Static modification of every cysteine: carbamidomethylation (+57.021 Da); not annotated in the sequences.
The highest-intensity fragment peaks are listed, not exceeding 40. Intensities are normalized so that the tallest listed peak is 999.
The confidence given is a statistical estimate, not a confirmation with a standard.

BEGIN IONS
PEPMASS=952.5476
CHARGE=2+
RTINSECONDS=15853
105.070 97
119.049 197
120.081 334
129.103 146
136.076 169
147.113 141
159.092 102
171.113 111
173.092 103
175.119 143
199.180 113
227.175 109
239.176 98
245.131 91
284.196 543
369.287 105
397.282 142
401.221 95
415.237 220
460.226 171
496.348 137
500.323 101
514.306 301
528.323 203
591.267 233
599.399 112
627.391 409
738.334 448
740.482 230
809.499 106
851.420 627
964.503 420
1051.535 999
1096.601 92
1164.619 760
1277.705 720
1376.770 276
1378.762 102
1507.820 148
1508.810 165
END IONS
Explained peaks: y1 +R = 175.119; y4 +NGN = 460.226; y5 +M = 591.267; y6 +F = 738.334; y7 +I = 851.420; y8 +I = 964.503; y9 +S = 1051.535; y10 +L = 1164.619; y11 +L = 1277.705; y12 +V = 1376.770; y13 +M = 1507.820; b2 +LG = 171.113; b3 +L = 284.196; b4 +L = 397.282; b5 +M = 528.323; b6 +V = 627.391; b7 +L = 740.482; a4 = 369.287; a5 = 500.323; a6 = 599.399; LL-CO internal = 199.180; LL internal = 227.175; LM internal = 245.131; GLLM internal = 415.237; imm. F = 120.081
Top hit: LGLLMVLLSIIFMNGNR
Chance of being right: 0.99
Mods: none
Monoisotopic mass: 1903.0787 Da
Precursor error: +1.0 ppm
Matched intensity: 79%
Protein match: Melanoma-associated antigen D2 (MAGED2, Q9UNF1)
Neutral mass: 1903.081 Da

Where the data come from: The sample is from Homo sapiens. Experimental condition: material: cell line; strain: SNU119. Digestion: trypsin. Dissociation method: HCD.